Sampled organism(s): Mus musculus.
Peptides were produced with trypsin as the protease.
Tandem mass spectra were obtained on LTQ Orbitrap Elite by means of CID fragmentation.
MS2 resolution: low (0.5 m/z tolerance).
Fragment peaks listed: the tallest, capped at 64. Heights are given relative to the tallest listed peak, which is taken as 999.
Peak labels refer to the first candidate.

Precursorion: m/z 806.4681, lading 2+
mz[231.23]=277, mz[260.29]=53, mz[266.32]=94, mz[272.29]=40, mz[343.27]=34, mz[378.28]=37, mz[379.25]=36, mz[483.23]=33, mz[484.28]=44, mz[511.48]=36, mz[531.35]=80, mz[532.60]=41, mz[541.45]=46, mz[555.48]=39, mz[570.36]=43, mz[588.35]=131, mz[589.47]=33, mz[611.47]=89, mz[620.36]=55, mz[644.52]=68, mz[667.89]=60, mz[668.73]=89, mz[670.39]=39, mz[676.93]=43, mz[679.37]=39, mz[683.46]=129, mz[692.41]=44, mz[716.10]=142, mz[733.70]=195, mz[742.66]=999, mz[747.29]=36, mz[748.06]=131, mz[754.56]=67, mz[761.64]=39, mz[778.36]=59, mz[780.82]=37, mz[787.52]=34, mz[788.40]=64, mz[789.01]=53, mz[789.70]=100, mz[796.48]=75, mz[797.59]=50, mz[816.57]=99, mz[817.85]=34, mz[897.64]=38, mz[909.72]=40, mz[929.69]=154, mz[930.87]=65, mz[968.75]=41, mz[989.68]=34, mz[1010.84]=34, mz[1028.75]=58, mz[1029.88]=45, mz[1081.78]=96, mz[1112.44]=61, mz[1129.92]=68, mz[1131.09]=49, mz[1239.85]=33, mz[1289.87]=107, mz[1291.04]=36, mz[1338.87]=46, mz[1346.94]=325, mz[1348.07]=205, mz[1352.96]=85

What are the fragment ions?
742.66 = y14^2 | 1346.94 = y13 | 1348.07 = y13 isotope | 733.70 = b14^2 or y14-H2O^2 | 929.69 = y9 | 683.46 = b6 | 1289.87 = y12 | 816.57 = y8 | 1081.78 = b10 | 266.32 = b2 | 611.47 = b12-H2O^2 | 1352.96 = b13 | 531.35 = y5 | 796.48 = b7 | 1129.92 = y11 | 644.52 = y6 | 930.87 = y9 isotope | 1028.75 = y10 | 260.29 = y2 | 1131.09 = y11 isotope | 1029.88 = y10 isotope | 968.75 = b9 | 897.64 = b8 | 1291.04 = y12 isotope | 1010.84 = y10-H2O | 483.23 = b4 | 1239.85 = b12

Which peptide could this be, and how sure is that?
  KHGC[Carbamidomethyl]TVLTALGTILK, 99%

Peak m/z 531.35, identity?
You are looking at y5 at m/z 531.35, which corresponds to the last 5 residues (GTILK), charge 1+.